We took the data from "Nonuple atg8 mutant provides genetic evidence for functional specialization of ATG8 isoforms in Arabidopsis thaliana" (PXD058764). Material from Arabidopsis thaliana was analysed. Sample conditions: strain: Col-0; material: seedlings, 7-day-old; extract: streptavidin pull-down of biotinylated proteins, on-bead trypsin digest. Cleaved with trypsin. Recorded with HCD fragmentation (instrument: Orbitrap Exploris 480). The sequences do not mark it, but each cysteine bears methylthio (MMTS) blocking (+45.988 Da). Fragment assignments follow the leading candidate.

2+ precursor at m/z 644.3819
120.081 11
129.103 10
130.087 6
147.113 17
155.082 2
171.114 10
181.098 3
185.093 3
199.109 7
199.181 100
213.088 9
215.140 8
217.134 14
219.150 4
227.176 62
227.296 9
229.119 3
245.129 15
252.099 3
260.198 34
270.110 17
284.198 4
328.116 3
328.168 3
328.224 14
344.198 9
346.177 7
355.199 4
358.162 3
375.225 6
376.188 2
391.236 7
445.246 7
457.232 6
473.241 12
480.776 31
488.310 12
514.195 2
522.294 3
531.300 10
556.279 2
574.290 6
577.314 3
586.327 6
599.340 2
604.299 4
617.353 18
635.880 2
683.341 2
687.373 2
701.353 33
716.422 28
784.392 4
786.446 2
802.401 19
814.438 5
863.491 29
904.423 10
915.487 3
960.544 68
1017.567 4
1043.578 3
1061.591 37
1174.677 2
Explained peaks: {"Imm-F": 120.081, "y(1)-H2O": 129.103, "y(1)-NH3": 130.087, "y(1)": 147.113, "int TP-CO": 171.114, "int TP-H2O": 181.098, "int TP": 199.109, "a(2)": 199.181, "int IT": 215.140, "int PF-CO": 217.134, "b(2)": 227.176, "int VE": 229.119, "int PF": 245.129, "y(2)": 260.198, "int TPF-H2O": 328.168, "b(3)": 328.224, "int PFV": 344.198, "int TPF": 346.177, "int ELD": 358.162, "y(3)": 375.225, "int FVE": 376.188, "int TPFV": 445.246, "int VELD": 457.232, "int PFVE": 473.241, "y(8)²⁺": 480.776, "y(4)": 488.310, "y(9)-H2O²⁺": 522.294, "y(9)²⁺": 531.300, "int PFVEL": 586.327, "y(5)-H2O": 599.340, "y(5)": 617.353, "int PFVELD": 701.353, "y(6)": 716.422, "y(7)": 863.491, "y(8)": 960.544, "y(9)-H2O": 1043.578, "y(9)": 1061.591, "y(10)": 1174.677}
Proposed sequence: LITPFVELDIK, 99%
Monoisotopic mass: 1286.7486 Da | Precursor error: +0.5 ppm | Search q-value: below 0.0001 | From protein: Cytosolic isocitrate dehydrogenase [NADP] (CICDH, Q9SRZ6) | Residues: 32-42 | Protein's organism: Arabidopsis thaliana